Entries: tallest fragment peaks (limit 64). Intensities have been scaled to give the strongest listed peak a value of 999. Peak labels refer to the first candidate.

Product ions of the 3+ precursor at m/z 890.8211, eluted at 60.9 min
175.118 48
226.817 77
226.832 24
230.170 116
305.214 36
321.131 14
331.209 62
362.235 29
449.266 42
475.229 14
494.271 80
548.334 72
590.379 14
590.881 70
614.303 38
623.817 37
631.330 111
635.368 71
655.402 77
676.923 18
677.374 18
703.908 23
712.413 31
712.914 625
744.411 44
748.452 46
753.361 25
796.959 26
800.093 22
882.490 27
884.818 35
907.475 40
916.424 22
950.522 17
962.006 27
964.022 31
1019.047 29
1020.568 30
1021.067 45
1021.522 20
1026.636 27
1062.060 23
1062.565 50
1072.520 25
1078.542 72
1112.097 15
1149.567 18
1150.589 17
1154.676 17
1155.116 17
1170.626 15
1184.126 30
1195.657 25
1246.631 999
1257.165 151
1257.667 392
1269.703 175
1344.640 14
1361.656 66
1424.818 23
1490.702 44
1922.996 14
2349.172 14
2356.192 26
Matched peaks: 175.118: y1 | 331.209: y3 | 494.271: y4 | 631.330: y5 | 744.411: y6 | 907.475: y7 | 1021.522: y8 | 1078.542: y9 | 1149.567: y10 | 1246.631: y11 | 623.817: y11^2 | 1361.656: y12 | 1490.702: y13 | 1922.996: y14 | 962.006: y14^2 | 1062.060: y16^2 | 1155.116: y18^2 | 362.235: b1 | 449.266: b2 | 548.334: b3 | 635.368: b4 | 748.452: b5 | 590.881: b6^2 | 655.402: b7^2 | 1424.818: b8 | 712.914: b8^2 | 796.959: b10^2 | 882.490: b12^2 | 964.022: b13^2 | 1020.568: b14^2 | 1170.626: b16^2 | 614.303: y5-17 | 1344.640: y12-17 | 703.908: b8-18^2 | 884.818: prec-18^3 | 677.374: internal K(+304.21)ED | 305.214: intact tag | 1021.067: b14^2 iso1 | 1062.565: y16^2 iso1
Leading candidate: (+304.21)-GSVSLK(+304.21)EDPAGNYIHYGVR (firm, 99%)
Elemental formula: C107[13C]14H190N28[15N]4O35 | Matched intensity: 70% | Cleavages seen: 17 of 18 | Neutral mass: 2669.441 Da | Order taken from the database: G17-V18

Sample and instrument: Proteins were digested with trypsin. Instrument | Orbitrap Fusion Lumos.